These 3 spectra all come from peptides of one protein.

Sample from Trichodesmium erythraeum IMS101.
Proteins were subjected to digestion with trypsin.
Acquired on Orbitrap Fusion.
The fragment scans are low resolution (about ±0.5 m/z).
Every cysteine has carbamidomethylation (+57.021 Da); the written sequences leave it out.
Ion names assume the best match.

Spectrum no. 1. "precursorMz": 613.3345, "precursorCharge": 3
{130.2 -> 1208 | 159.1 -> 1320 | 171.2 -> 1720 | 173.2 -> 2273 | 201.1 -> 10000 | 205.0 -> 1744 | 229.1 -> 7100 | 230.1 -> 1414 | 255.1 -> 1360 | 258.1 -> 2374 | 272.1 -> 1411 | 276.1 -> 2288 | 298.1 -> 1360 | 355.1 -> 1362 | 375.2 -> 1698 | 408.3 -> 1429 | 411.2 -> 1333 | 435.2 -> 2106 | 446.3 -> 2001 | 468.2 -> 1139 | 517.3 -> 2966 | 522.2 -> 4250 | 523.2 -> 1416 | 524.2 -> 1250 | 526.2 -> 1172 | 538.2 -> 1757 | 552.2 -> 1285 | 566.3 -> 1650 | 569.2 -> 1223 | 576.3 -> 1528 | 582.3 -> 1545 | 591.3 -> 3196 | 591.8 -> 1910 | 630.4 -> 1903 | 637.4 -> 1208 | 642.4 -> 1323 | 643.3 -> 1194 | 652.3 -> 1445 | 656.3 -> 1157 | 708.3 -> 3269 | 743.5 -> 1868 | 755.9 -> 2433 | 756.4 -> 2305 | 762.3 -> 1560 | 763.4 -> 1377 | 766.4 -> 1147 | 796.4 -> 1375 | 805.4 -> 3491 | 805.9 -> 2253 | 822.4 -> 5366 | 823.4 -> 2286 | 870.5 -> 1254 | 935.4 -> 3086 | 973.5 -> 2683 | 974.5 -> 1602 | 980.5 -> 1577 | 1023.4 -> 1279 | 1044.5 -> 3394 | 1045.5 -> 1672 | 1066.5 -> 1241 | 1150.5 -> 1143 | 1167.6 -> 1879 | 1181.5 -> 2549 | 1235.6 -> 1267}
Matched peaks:
- y2+, 276.1
- y3+, 375.2
- y4+, 446.3
- y5+, 517.3
- y6+, 630.4
- y7+, 743.5
- y9+, 973.5
- y10+, 1044.5
- y11+, 1181.5
- y11++, 591.3
- y12++, 656.3
- y14++, 755.9
- y15++, 805.4
- b2+, 229.1
- y2-H2O+, 258.1
- b12-H2O++, 652.3
- a2+, 201.1
- a7+, 766.4
- y9+ isotope, 974.5
- y10+ isotope, 1045.5
Possible identities:
#1 VEVSLEHATELLAAVEK (99%)

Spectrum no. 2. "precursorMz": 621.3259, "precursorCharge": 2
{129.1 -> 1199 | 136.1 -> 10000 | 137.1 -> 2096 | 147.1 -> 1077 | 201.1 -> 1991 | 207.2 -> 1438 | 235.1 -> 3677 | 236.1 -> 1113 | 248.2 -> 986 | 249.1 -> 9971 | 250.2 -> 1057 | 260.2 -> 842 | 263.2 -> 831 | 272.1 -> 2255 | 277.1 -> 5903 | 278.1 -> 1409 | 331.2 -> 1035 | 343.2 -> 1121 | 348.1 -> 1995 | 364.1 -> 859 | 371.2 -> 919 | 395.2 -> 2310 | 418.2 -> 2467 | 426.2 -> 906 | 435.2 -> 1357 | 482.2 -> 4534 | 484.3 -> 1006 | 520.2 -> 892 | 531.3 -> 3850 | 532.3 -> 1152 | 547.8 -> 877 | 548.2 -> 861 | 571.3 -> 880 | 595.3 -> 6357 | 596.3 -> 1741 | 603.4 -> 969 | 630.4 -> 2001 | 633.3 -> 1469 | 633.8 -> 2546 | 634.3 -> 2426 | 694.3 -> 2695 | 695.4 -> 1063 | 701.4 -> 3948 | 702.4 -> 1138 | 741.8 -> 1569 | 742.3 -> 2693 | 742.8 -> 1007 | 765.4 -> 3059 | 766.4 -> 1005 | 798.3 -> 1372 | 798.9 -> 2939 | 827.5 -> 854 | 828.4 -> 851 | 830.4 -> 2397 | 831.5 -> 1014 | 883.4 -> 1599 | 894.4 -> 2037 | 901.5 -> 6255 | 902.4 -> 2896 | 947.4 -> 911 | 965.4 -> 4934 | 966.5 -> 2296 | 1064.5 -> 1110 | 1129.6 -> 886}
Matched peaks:
- y1+, 147.1
- y2+, 248.2
- y3+, 395.2
- y4+, 482.2
- y5+, 595.3
- y6+, 694.3
- y7+, 765.4
- y8+, 894.4
- y9+, 965.4
- b2+, 277.1
- b3+, 348.1
- b5+, 548.2
- y1-H2O+, 129.1
- y9-H2O+, 947.4
- b7-H2O+, 742.3
- a2+, 249.1
- a5+, 520.2
- imm. Y, 136.1
- y5+ isotope, 596.3
- y6+ isotope, 695.4
- y7+ isotope, 766.4
- y9+ isotope, 966.5
Possible identities:
#1 IYAEAVLSM(+15.99)TK (99%)

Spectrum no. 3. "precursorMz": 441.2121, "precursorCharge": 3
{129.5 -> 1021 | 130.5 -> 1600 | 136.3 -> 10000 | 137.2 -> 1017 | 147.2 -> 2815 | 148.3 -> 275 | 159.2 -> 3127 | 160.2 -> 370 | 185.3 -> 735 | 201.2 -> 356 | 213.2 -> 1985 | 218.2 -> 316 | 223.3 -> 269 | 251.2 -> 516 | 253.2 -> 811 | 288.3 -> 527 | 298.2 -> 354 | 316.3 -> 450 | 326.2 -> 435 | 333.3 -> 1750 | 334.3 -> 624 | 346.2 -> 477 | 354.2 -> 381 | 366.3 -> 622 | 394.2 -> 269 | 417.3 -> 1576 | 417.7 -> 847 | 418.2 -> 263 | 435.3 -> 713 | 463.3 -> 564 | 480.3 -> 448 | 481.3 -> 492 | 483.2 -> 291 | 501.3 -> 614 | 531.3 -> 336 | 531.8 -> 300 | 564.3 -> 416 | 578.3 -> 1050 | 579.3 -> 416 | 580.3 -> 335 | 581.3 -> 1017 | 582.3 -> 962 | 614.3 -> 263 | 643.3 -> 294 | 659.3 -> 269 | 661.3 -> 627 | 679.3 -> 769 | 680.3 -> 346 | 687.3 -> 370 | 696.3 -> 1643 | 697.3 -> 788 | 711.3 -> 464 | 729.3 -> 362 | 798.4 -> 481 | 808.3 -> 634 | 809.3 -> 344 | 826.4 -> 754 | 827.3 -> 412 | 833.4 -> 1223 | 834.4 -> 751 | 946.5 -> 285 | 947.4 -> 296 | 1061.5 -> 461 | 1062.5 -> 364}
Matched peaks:
- y1+, 147.2
- y2+, 333.3
- y3+, 480.3
- y4+, 581.3
- y5+, 696.3
- y6+, 833.4
- y6++, 417.3
- y7+, 946.5
- y8+, 1061.5
- y8++, 531.3
- y3-NH3+, 463.3
- y4-NH3+, 564.3
- y5-NH3+, 679.3
- imm. Y, 136.3
- imm. W, 159.2
- y5-NH3+ isotope, 680.3
- y5+ isotope, 697.3
- y6+ isotope, 834.4
- y8+ isotope, 1062.5
Possible identities:
#1 YPDLHDTFWK (99%)

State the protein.
Putative nickel-containing superoxide dismutase (NISOD) (Tery_0891, Q117N2).

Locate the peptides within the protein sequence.
IYAEAVLSMTK (43-53), YPDLHDTFWK (105-114), VEVSLEHATELLAAVEK (124-140).

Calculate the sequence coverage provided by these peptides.
covered=38; length=159 residues; coverage=24%